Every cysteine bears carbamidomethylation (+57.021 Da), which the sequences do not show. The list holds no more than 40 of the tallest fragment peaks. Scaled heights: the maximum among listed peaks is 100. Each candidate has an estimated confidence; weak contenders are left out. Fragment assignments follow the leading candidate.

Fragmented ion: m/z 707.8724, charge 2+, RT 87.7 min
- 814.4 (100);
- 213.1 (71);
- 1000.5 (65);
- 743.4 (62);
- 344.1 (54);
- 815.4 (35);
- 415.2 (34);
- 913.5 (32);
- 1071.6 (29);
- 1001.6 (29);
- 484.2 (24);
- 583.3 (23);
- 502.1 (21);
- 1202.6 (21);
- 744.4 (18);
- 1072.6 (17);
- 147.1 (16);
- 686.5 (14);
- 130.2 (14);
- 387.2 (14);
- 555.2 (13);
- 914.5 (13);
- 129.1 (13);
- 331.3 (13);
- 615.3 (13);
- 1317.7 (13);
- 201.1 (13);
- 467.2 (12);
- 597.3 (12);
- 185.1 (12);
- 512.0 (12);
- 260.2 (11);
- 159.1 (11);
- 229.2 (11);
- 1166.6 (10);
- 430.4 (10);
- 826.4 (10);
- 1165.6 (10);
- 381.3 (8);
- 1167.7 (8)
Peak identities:
y1	147.1
y2	260.2
y3	331.3
y4	430.4
y6	615.3
y7	686.5
y8	743.4
y9	814.4
y10	913.5
y11	1000.5
y12	1071.6
y13	1202.6
y14	1317.7
b2	213.1
b3	344.1
b4	415.2
b5	502.1
y1-H2O	129.1
y6-H2O	597.3
b5-H2O	484.2
b6-H2O	583.3
a2	185.1
a4	387.2
y8+i	744.4
y9+i	815.4
y10+i	914.5
y11+i	1001.6
y12+i	1072.6
Candidates, best first:
1. PDMASVAGAANVAIK 0.99
Precursor mass error: +1.2 ppm
Matched intensity: 86%
Bond coverage: 13 of 14
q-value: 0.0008
Measured neutral mass: 1413.730 Da
Termini: one end was not made by the enzyme
Residues the ladder does not order: A10-N11

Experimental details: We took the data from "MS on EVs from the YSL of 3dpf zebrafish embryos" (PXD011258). organism=Danio rerio. Sample details: material: extracellular vesicles. Digestion protease: trypsin. Fragmentation by HCD; spectra measured on LTQ Orbitrap. The fragment scans are low resolution (about ±0.5 m/z).